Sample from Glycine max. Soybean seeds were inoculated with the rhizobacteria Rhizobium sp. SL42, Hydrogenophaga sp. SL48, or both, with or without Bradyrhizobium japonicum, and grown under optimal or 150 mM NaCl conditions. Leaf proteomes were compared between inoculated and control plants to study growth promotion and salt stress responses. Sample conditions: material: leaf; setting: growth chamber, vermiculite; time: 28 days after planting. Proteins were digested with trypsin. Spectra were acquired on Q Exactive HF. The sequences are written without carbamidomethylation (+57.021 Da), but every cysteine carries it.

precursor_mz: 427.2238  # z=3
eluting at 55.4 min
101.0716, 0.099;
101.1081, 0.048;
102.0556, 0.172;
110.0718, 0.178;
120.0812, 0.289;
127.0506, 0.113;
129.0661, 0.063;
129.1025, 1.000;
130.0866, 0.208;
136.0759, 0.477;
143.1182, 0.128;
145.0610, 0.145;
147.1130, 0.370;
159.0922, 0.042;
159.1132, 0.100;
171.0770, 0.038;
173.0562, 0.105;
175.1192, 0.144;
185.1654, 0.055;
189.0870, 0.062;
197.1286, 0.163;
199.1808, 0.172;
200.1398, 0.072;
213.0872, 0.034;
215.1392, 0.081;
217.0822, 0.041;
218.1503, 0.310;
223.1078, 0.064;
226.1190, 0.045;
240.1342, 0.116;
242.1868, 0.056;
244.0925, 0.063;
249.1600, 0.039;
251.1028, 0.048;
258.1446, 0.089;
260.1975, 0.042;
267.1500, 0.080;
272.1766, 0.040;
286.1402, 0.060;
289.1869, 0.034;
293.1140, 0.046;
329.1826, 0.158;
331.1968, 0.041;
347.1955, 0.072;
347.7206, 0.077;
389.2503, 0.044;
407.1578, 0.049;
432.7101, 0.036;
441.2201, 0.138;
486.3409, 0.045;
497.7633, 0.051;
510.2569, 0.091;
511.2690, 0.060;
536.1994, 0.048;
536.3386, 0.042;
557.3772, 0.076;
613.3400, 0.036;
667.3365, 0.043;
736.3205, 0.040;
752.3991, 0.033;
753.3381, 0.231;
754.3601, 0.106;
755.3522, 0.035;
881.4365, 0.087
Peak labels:
101.1081 → K immonium
102.0556 → E immonium
129.1025 → y1-H2O
130.0866 → y1-NH3
136.0759 → Y immonium
145.0610 → a2
147.1130 → y1
173.0562 → b2
200.1398 → y2-H2O
218.1503 → y2
258.1446 → a3
286.1402 → b3
329.1826 → y3-H2O
347.1955 → y3
407.1578 → int. NEY
432.7101 → y7-NH3²⁺
441.2201 → y7²⁺
497.7633 → y8²⁺
510.2569 → y4
536.1994 → int. NEYE
736.3205 → y6-NH3
752.3991 → b7-H2O
753.3381 → y6
881.4365 → y7
First choice: DGLIKNEYEAK
Match probability: 99%
Not ruled out: none found
Modified residues: none | Elemental formula: C56H90N14O20 | Precursor mass error: +3.1 ppm | Bonds covered: 8 of 10